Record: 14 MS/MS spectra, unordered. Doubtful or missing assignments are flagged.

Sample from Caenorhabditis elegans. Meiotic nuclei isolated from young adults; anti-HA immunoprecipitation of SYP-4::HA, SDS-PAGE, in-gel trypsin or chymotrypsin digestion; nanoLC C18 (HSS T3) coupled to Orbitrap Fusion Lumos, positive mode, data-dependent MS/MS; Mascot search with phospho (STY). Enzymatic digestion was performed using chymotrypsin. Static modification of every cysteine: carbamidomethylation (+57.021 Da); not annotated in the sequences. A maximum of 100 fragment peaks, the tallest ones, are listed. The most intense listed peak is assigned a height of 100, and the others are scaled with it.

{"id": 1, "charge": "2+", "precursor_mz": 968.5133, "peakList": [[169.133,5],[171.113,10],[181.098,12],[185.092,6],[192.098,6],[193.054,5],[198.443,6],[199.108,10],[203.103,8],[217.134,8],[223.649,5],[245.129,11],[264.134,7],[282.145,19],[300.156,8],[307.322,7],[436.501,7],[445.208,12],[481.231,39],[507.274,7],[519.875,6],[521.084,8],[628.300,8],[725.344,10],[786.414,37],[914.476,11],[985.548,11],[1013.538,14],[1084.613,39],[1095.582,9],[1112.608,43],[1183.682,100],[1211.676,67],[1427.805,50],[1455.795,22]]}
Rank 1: RLVQSSDQVVVPFPTTY - probable
Modified residues: none; Molecular formula: C88H138N22O27; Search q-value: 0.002; Organism: Caenorhabditis elegans; Order not fixed by the main ion series: R1-D7, P14-Y17
Labelled peaks: 481.231: y4, 628.300: y5, 786.414: b7, 914.476: b8, 1013.538: b9, 507.274: b9^2, 1112.608: b10, 1211.676: b11, 1455.795: b13, 1095.582: b10-NH3, 985.548: a9, 1084.613: a10, 1183.682: a11, 1427.805: a13, 171.113: int(PT-CO), 181.098: int(PT-H2O), 185.092: int(TT-H2O), 199.108: int(PT), 203.103: int(TT), 217.134: int(PF-CO), 245.129: int(PF), 282.145: int(PTT-H2O), 300.156: int(PTT)

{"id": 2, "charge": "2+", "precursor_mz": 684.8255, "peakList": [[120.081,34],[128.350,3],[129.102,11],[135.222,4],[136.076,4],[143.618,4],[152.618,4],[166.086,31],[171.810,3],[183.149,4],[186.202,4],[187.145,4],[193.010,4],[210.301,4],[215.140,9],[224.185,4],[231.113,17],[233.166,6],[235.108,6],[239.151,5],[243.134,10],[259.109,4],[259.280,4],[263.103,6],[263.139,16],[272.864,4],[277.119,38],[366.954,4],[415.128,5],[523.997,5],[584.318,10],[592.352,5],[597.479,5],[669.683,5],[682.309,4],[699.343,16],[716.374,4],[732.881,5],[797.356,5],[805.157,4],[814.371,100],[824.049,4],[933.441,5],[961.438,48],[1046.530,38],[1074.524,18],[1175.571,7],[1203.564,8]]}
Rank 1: VRQAEDDFLEF - confident
Modified residues: none; Molecular formula: C61H89N15O21; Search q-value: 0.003; Organism: Caenorhabditis elegans; Order not fixed by the main ion series: V1-E5
Labelled peaks: 166.086: y1, 584.318: b5, 699.343: b6, 814.371: b7, 961.438: b8, 1074.524: b9, 1203.564: b10, 277.119: y2-H2O, 239.151: b2-NH3, 933.441: a8, 1046.530: a9, 1175.571: a10, 215.140: int(LE-CO), 235.108: int(DF-CO), 243.134: int(LE), 263.103: int(DF), 120.081: immonium F

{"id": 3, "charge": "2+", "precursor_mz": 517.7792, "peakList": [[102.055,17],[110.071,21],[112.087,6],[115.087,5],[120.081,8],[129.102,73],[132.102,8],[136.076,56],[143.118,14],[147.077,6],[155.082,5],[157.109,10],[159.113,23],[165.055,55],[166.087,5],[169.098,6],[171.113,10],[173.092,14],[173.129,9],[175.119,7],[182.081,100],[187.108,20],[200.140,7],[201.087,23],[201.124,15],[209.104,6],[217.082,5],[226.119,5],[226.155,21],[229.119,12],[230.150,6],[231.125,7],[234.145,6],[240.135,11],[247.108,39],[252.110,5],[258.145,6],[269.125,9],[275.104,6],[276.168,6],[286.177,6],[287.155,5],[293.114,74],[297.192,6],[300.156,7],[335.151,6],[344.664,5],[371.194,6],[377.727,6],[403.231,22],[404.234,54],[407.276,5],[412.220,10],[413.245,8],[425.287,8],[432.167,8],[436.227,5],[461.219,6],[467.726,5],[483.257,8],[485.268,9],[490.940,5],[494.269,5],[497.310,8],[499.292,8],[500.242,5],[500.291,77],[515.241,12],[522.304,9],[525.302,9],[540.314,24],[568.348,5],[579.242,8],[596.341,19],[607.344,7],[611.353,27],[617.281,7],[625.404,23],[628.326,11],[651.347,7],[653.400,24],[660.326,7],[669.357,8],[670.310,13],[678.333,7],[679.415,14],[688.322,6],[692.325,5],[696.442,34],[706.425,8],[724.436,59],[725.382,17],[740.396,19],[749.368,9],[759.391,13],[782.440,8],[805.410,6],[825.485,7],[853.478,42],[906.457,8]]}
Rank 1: KPKADIAEY - confident
Modified residues: none; Molecular formula: C47H75N11O15; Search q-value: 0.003; Organism: Caenorhabditis elegans; Order not fixed by the main ion series: K3-A4
Labelled peaks: 182.081: y1, 906.457: y8, 226.155: b2, 425.287: b4, 540.314: b5, 653.400: b6, 724.436: b7, 853.478: b8, 293.114: y2-H2O, 407.276: b4-H2O, 522.304: b5-H2O, 706.425: b7-H2O, 625.404: a6, 696.442: a7, 825.485: a8, 297.192: int(PKA), 300.156: int(ADI), 371.194: int(ADIA), 412.220: int(PKAD), 525.302: int(PKADI), 596.341: int(PKADIA), 102.055: immonium E, 136.076: immonium Y

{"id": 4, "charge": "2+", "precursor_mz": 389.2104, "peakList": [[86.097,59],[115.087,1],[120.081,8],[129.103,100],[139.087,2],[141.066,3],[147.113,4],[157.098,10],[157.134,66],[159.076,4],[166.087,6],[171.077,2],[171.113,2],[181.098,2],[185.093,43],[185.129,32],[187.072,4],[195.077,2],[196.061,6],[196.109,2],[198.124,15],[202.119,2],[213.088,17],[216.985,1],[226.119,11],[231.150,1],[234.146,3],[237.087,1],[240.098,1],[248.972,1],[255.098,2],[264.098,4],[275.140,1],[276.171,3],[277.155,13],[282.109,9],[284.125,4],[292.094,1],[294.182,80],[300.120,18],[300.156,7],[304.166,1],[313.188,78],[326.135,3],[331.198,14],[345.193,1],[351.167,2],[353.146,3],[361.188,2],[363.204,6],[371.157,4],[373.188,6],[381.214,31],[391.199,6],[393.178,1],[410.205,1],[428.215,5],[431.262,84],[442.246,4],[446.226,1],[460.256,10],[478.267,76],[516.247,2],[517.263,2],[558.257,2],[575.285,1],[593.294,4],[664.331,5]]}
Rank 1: IADPSKF - confident
Modified residues: none; Molecular formula: C36H56N8O11; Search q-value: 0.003; Organism: Caenorhabditis elegans; Order not fixed by the main ion series: none
Labelled peaks: 166.087: y1, 294.182: y2, 381.214: y3, 478.267: y4, 593.294: y5, 664.331: y6, 185.129: b2, 300.156: b3, 276.171: y2-H2O, 277.155: y2-NH3, 363.204: y3-H2O, 460.256: y4-H2O, 575.285: y5-H2O, 157.134: a2, 157.098: int(PS-CO), 159.076: int(AD-CO), 185.093: int(PS), 187.072: int(AD), 213.088: int(DP), 282.109: int(DPS-H2O), 284.125: int(ADP), 300.120: int(DPS), 313.188: int(PSK), 371.157: int(ADPS), 428.215: int(DPSK), 86.097: immonium L/I, 120.081: immonium F

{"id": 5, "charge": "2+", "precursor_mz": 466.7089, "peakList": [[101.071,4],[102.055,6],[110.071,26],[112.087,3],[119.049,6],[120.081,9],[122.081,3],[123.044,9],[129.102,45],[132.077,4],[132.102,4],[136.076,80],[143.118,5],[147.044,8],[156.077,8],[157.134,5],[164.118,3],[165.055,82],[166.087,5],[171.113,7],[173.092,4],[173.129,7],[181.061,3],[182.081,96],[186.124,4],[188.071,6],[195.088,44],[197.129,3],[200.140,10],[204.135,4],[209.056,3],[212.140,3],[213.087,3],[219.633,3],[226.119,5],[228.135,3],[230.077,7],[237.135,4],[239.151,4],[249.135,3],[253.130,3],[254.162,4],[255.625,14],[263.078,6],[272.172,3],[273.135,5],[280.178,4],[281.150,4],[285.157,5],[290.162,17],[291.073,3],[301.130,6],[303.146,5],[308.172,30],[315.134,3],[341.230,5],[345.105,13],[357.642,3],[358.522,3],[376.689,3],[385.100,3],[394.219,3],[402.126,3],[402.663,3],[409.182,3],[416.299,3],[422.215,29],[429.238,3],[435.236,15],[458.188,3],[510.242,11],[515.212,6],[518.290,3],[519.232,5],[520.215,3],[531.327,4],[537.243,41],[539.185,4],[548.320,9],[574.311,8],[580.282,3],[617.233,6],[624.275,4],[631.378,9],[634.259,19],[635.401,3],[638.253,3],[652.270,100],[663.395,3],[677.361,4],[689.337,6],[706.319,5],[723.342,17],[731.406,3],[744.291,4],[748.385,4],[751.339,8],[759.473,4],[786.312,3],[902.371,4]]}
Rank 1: HGINDDVY - probable
Modified residues: none; Molecular formula: C40H57N11O15; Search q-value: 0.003; Organism: Caenorhabditis elegans; Order not fixed by the main ion series: H1-G2
Labelled peaks: 182.081: y1, 281.150: y2, 195.088: b2, 308.172: b3, 422.215: b4, 537.243: b5, 652.270: b6, 751.339: b7, 290.162: b3-H2O, 519.232: b5-H2O, 520.215: b5-NH3, 634.259: b6-H2O, 280.178: a3, 394.219: a4, 624.275: a6, 723.342: a7, 143.118: int(GI-CO), 171.113: int(GI), 200.140: int(IN-CO), 228.135: int(IN), 230.077: int(ND), 285.157: int(GIN), 345.105: int(NDD), 458.188: int(INDD), 110.071: immonium H, 136.076: immonium Y

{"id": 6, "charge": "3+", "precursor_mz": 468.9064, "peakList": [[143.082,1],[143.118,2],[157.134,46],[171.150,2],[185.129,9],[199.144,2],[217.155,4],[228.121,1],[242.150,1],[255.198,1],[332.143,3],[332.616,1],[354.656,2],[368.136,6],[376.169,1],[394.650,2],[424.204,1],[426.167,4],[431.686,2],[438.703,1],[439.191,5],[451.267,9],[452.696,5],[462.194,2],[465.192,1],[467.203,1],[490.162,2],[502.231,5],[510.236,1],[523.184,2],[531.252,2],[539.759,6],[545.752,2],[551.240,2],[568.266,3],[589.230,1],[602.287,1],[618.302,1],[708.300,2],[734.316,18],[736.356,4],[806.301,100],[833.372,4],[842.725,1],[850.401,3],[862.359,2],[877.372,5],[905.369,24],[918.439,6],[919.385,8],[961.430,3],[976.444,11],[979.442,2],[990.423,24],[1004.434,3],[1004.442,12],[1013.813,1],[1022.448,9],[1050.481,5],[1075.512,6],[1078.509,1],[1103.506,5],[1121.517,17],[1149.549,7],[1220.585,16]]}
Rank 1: no confident match

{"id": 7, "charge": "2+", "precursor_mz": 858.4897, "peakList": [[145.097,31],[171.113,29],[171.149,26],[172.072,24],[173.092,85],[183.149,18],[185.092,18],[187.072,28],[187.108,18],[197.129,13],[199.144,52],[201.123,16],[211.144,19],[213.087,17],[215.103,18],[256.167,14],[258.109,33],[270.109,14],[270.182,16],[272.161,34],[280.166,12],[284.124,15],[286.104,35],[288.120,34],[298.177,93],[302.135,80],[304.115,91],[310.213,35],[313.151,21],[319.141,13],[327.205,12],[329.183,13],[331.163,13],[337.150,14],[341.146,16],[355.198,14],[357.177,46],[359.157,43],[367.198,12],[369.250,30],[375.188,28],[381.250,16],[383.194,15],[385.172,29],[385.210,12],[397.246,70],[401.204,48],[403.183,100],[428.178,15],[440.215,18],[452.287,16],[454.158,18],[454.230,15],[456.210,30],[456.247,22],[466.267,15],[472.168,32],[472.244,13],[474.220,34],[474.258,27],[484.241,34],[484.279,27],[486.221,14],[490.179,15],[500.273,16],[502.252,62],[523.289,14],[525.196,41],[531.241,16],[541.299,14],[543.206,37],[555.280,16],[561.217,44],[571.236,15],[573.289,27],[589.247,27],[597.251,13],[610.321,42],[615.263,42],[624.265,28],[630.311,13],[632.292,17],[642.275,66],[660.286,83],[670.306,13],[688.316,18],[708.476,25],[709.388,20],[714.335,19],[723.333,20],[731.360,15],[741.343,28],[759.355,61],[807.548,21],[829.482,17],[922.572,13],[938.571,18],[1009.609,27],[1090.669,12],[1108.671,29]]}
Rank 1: TAVSDVKKPVIAAVNGF - possible
Labelled peaks: 337.150: y3, 173.092: b2, 272.161: b3, 474.220: b5, 573.289: b6, 829.482: b8, 319.141: y3-H2O, 456.210: b5-H2O, 555.280: b6-H2O, 145.097: a2

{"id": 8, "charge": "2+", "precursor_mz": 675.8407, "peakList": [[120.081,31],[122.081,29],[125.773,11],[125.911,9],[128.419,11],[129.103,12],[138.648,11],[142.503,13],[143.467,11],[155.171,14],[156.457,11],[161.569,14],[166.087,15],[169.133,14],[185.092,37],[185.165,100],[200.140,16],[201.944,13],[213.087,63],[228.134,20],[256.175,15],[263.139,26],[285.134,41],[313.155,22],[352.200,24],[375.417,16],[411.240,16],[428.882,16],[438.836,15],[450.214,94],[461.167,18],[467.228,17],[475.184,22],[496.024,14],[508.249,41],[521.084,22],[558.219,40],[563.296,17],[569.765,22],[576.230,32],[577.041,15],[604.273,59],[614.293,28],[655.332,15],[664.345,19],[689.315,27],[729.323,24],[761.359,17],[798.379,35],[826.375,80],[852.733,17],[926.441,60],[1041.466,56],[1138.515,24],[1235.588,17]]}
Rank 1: LVPDFDTIHFF - confident
Modified residues: none; Molecular formula: C67H91N13O17; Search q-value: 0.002; Organism: Caenorhabditis elegans; Order not fixed by the main ion series: L1-V2, F5-D6
Labelled peaks: 166.087: y1, 313.155: y2, 450.214: y3, 563.296: y4, 664.345: y5, 926.441: y7, 1041.466: y8, 1138.515: y9, 569.765: y9^2, 761.359: y6-H2O, 185.165: a2, 352.200: int(TIH), 467.228: int(DTIH), 475.184: int(PDFD), 576.230: int(PDFDT), 689.315: int(PDFDTI), 120.081: immonium F

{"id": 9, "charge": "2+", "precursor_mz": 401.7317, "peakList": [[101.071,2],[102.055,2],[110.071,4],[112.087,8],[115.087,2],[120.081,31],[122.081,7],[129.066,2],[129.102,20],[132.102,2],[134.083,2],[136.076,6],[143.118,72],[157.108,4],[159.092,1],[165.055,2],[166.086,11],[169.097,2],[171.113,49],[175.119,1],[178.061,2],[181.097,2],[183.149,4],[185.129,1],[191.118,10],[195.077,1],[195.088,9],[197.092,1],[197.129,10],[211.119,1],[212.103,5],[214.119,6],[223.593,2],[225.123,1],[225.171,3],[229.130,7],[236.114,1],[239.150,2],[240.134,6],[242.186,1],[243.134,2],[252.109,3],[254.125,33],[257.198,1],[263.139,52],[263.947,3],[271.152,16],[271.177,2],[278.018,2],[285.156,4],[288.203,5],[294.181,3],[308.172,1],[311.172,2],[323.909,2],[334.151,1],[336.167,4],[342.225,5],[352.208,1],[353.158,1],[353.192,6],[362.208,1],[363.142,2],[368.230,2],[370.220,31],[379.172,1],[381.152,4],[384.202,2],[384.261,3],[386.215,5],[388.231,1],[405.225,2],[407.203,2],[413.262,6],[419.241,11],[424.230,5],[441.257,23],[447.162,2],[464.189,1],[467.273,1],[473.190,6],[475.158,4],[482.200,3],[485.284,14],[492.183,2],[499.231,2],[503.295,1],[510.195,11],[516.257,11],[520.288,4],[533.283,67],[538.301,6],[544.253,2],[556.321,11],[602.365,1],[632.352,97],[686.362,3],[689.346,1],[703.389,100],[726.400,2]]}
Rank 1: VAVNRPF - confident
Modified residues: none; Molecular formula: C37H59N11O9; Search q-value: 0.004; Organism: Caenorhabditis elegans; Order not fixed by the main ion series: none
Labelled peaks: 166.086: y1, 263.139: y2, 419.241: y3, 533.283: y4, 632.352: y5, 703.389: y6, 171.113: b2, 516.257: y4-NH3, 686.362: y6-NH3, 143.118: a2, 242.186: a3, 214.119: int(VN), 271.152: int(NR), 285.156: int(AVN), 370.220: int(VNR), 441.257: int(AVNR), 467.273: int(VNRP), 112.087: immonium R-NH3, 120.081: immonium F

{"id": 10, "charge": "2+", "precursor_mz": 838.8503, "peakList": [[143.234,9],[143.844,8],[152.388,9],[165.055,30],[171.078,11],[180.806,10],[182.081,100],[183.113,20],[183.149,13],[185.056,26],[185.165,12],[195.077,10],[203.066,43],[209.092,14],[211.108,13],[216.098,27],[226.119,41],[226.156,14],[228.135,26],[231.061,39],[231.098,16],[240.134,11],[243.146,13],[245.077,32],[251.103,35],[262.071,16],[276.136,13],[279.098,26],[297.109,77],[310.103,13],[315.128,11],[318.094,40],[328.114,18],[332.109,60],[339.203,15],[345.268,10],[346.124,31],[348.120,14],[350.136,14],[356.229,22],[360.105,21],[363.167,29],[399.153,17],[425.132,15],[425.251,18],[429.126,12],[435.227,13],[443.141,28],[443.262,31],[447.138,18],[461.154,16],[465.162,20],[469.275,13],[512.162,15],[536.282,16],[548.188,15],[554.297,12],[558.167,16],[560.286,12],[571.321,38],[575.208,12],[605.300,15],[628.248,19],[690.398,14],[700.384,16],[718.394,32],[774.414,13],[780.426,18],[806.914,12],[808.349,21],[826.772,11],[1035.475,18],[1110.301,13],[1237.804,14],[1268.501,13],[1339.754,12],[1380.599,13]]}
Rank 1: LNKSQFSDDETDDY - confident
Modified residues: none; Molecular formula: C70H101N17O31; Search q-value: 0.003; Organism: Caenorhabditis elegans; Order not fixed by the main ion series: L1-N2, S7-D9, E10-D12
Labelled peaks: 182.081: y1, 297.109: y2, 228.135: b2, 356.229: b3, 443.262: b4, 571.321: b5, 718.394: b6, 1035.475: b9, 1380.599: b12, 279.098: y2-H2O, 211.108: b2-NH3, 339.203: b3-NH3, 425.251: b4-H2O, 554.297: b5-NH3, 700.384: b6-H2O, 690.398: a6, 318.094: int(SDD), 328.114: int(DET-H2O), 332.109: int(TDD), 346.124: int(DET), 350.136: int(FSD), 360.105: int(DDE), 363.167: int(SQF), 447.138: int(SDDE), 461.154: int(DDET), 465.162: int(FSDD)

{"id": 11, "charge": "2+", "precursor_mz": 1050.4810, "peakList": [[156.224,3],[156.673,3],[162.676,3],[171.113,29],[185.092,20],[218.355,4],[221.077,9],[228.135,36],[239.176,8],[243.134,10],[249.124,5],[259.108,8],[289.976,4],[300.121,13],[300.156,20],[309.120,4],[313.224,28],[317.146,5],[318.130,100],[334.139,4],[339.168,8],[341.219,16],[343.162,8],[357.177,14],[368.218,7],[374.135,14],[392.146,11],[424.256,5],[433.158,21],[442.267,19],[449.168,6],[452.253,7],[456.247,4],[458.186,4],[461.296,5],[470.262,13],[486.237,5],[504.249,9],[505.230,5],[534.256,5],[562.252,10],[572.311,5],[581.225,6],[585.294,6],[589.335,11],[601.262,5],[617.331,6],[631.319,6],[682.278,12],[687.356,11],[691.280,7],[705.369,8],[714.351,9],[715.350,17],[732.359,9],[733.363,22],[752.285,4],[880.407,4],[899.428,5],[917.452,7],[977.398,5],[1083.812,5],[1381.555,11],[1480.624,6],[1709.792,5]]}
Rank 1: no peptide assigned

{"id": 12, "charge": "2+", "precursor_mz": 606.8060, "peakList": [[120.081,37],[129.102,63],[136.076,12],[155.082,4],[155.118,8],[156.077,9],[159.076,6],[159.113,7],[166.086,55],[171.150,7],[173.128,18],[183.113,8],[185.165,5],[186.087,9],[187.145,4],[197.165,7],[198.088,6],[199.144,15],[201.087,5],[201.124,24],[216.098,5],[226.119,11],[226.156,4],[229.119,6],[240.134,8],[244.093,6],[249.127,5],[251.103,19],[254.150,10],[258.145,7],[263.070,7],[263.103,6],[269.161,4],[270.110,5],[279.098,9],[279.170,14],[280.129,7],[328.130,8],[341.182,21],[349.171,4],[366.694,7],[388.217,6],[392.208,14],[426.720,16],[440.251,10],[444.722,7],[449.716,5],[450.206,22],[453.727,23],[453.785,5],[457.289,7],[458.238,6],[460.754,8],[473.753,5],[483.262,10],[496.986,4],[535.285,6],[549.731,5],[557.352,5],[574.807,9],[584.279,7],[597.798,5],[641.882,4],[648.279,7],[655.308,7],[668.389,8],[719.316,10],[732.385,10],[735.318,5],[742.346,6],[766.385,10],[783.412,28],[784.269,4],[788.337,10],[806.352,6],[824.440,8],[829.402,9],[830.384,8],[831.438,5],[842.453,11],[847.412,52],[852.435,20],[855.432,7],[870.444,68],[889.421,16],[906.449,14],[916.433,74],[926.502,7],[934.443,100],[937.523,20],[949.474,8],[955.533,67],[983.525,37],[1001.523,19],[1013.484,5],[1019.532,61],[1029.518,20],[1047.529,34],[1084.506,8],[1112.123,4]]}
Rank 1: KATRGAM[+15.9949]DSLF - confident
Modified residues: oxidation on M7; Molecular formula: C51H85N15O17S; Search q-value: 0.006; Organism: Caenorhabditis elegans; Order not fixed by the main ion series: T3-R4, G5-M7
Labelled peaks: 166.086: y1, 279.170: y2, 1013.484: y9, 1084.506: y10, 457.289: b4, 732.385: b7, 366.694: b7^2, 847.412: b8, 934.443: b9, 1047.529: b10, 949.474: y9-CH4SO, 183.113: b2-NH3, 668.389: b7-CH4SO, 783.412: b8-CH4SO, 829.402: b8-H2O, 830.384: b8-NH3, 870.444: b9-CH4SO, 916.433: b9-H2O, 983.525: b10-CH4SO, 1029.518: b10-H2O, 906.449: a9, 1019.532: a10, 574.807: precursor-CH4SO^2, 597.798: precursor-H2O^2, 120.081: immonium F

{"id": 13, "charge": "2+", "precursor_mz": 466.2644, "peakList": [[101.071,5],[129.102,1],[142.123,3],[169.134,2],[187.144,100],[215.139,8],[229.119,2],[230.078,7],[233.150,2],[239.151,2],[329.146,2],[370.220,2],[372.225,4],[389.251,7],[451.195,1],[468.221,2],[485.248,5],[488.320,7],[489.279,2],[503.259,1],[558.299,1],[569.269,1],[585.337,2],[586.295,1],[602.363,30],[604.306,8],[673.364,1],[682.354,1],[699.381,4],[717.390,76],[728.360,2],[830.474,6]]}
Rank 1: TLDNVRTL - confident
Modified residues: none; Molecular formula: C39H70N12O14; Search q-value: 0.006; Organism: Caenorhabditis elegans; Order not fixed by the main ion series: T7-L8
Labelled peaks: 233.150: y2, 389.251: y3, 488.320: y4, 602.363: y5, 717.390: y6, 830.474: y7, 215.139: b2, 699.381: b6, 372.225: y3-NH3, 585.337: y5-NH3, 682.354: b6-NH3, 187.144: a2, 229.119: int(LD), 230.078: int(DN), 329.146: int(DNV), 370.220: int(NVR), 485.248: int(DNVR)

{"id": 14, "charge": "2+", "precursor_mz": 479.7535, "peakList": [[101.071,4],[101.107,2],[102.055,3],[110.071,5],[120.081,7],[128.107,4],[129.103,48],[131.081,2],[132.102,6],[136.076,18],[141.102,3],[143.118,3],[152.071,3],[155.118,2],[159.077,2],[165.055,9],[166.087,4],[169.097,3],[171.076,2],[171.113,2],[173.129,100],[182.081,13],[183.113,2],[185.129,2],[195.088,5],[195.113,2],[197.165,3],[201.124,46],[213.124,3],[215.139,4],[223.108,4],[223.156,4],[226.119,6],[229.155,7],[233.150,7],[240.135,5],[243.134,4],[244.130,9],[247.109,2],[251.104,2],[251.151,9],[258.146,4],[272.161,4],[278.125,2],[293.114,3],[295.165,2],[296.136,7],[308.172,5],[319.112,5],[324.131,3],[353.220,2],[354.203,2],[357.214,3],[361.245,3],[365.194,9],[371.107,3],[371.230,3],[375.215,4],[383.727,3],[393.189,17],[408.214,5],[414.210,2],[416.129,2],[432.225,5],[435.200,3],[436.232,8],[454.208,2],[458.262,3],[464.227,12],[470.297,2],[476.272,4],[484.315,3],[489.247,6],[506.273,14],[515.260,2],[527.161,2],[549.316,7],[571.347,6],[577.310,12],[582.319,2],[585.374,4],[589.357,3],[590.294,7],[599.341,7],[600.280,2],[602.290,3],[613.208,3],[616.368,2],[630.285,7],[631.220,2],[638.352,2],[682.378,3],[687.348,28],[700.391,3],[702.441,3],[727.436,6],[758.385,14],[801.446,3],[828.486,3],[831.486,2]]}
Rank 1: TVAPTGHLY - confident
Modified residues: none; Molecular formula: C44H67N11O13; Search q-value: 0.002; Organism: Caenorhabditis elegans; Order not fixed by the main ion series: T1-V2
Labelled peaks: 182.081: y1, 295.165: y2, 432.225: y3, 489.247: y4, 590.294: y5, 687.348: y6, 758.385: y7, 201.124: b2, 272.161: b3, 183.113: b2-H2O, 173.129: a2, 278.125: int(TGH-H2O), 296.136: int(TGH), 308.172: int(GHL), 393.189: int(PTGH), 506.273: int(PTGHL), 110.071: immonium H, 136.076: immonium Y